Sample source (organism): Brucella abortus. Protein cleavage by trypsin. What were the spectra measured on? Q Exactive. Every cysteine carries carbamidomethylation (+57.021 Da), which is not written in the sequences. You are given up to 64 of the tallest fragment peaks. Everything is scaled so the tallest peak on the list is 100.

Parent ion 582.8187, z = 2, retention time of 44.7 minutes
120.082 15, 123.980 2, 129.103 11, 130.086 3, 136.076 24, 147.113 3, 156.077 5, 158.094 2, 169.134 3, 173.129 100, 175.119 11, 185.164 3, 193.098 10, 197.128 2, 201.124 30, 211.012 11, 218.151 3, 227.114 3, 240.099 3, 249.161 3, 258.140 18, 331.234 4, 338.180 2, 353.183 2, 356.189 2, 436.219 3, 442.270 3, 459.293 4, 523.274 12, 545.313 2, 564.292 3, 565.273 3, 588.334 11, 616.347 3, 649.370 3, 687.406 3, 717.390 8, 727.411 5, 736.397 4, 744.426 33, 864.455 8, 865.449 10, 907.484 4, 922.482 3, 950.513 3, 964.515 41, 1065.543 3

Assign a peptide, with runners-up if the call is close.
SLGYGVEQLAK
P(correct): 0.99

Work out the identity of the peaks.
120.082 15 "?", 123.980 2 "?", 129.103 11 "y1-H2O", 130.086 3 "y1-NH3", 136.076 24 "immonium Y", 147.113 3 "y1", 156.077 5 "?", 158.094 2 "?", 169.134 3 "?", 173.129 100 "a2", 175.119 11 "?", 185.164 3 "?", 193.098 10 "?", 197.128 2 "?", 201.124 30 "b2", 211.012 11 "?", 218.151 3 "y2", 227.114 3 "?", 240.099 3 "?", 249.161 3 "?", 258.140 18 "b3", 331.234 4 "y3", 338.180 2 "?", 353.183 2 "?", 356.189 2 "?", 436.219 3 "?", 442.270 3 "y4-NH3", 459.293 4 "y4", 523.274 12 "?", 545.313 2 "?", 564.292 3 "?", 565.273 3 "?", 588.334 11 "y5", 616.347 3 "?", 649.370 3 "?", 687.406 3 "y6", 717.390 8 "?", 727.411 5 "y7-NH3", 736.397 4 "?", 744.426 33 "y7", 864.455 8 "?", 865.449 10 "?", 907.484 4 "y8", 922.482 3 "?", 950.513 3 "?", 964.515 41 "y9", 1065.543 3 "?"

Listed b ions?
b2 and b3.

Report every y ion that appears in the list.
y1, y2, y3, y4, y5, y6, y7, y8 and y9.